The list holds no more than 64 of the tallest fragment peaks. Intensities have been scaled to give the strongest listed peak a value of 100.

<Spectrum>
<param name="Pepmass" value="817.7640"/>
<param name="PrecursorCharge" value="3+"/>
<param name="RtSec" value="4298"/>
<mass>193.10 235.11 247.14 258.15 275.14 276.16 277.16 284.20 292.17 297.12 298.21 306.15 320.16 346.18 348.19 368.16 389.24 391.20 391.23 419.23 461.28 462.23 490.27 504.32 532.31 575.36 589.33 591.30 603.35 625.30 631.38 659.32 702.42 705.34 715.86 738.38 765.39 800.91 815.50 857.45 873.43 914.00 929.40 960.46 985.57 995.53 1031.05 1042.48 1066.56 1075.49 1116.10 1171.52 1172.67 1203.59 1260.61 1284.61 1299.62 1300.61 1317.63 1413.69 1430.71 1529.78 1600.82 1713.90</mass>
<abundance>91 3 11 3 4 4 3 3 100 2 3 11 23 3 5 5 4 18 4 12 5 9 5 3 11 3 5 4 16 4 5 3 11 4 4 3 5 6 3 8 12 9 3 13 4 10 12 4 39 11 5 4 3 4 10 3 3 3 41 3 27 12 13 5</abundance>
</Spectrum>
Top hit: [Carbamidomethyl]-YVAAYLLAVLGGKDSPANSDLEK (confidence 0.65) or anything else (confidence 0.35)
Neutral mass: 2450.270 Da
Fragment assignments: 276.16 -> y2, 389.24 -> y3, 591.30 -> y5, 705.34 -> y6, 873.43 -> y8, 960.46 -> y9, 1075.49 -> y10, 1203.59 -> y11, 1260.61 -> y12, 1317.63 -> y13, 659.32 -> y13²⁺, 1430.71 -> y14, 715.86 -> y14²⁺, 1529.78 -> y15, 765.39 -> y15²⁺, 1600.82 -> y16, 800.91 -> y16²⁺, 1713.90 -> y17, 857.45 -> y17²⁺, 914.00 -> y18²⁺, 995.53 -> y19²⁺, 1031.05 -> y20²⁺, 1066.56 -> y21²⁺, 1116.10 -> y22²⁺, 320.16 -> b2, 391.20 -> b3, 462.23 -> b4, 625.30 -> b5, 738.38 -> b6, 258.15 -> y2-H2O, 1299.62 -> y13-H2O, 1300.61 -> y13-NH3, 1413.69 -> y14-NH3, 193.10 -> a1, 292.17 -> a2, 235.11 -> int. AY, 277.16 -> int. YL, 284.20 -> int. LAV, 298.21 -> int. LLA, 306.15 -> int. AAY, 348.19 -> int. AYL, 419.23 -> int. AAYL, 461.28 -> int. AYLL

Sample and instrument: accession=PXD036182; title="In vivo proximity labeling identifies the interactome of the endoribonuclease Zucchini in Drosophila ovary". The sample was taken from Drosophila melanogaster. Conditions of this sample: material: ovary; genotype: transgenic Zucchini-TurboID; treatment: bait: Zucchini-TurboID; extract: streptavidin-enriched biotinylated peptides. Proteolysis: trypsin. Instrument and fragmentation method: Orbitrap Eclipse, HCD.